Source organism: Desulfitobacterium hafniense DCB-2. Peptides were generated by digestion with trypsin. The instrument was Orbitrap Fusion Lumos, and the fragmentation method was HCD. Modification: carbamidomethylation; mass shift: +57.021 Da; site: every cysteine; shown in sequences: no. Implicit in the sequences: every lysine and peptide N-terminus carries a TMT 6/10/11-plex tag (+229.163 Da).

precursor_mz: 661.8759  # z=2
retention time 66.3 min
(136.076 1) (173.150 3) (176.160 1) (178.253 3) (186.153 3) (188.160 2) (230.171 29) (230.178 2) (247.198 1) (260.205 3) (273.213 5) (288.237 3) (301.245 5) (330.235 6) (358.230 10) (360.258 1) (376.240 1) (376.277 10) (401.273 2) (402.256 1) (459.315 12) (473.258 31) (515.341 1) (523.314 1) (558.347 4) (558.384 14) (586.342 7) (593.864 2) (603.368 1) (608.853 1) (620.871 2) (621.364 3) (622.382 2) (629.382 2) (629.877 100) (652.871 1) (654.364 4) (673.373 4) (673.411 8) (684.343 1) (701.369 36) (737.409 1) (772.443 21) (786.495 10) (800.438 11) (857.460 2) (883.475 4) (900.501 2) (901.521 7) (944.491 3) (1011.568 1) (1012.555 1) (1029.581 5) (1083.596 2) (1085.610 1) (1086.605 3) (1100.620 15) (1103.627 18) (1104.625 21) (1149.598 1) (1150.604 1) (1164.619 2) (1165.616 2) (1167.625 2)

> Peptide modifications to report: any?
Yes: oxidation on M6.

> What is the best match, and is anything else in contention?
QDIDVM[Oxidation]K
Confidence: 99%

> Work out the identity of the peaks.
629.88 p-64(2+); 701.37 b4; 473.26 b2; 230.17 intact tag; 772.44 a5; 558.38 y3-64; 459.32 y2-64; 800.44 b5; 376.28 y1; 786.50 y5-64; 358.23 b1; 673.41 y4-64; 586.34 b3; 901.52 y6-64; 330.24 a1; 558.35 a3; 883.48 b6-64; 673.37 a4; 622.38 y3; 652.87 p-18(2+); 737.41 y4; 684.34 b4-17; 523.31 y2